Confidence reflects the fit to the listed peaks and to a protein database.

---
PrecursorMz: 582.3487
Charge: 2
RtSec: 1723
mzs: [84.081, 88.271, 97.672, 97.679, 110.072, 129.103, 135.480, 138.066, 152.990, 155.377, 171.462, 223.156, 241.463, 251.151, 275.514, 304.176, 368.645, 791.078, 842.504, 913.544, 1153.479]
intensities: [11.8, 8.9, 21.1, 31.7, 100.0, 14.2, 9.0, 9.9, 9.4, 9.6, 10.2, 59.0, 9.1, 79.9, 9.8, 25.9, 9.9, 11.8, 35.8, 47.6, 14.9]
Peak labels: immonium K-NH3 = 84.081 | immonium H = 110.072 | y(1)-H2O = 129.103 | a(2) = 223.156 | b(2) = 251.151 | b(3)-H2O = 304.176 | y(8) = 842.504 | y(9) = 913.544
Candidate: HLAPTLAQGKK - 60%

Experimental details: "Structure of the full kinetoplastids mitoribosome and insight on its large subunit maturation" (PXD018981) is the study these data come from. Species listed for the study: Leishmania tarentolae and Trypanosoma cruzi cruzi. Digestion was done with trypsin. Acquisition: HCD on Q Exactive.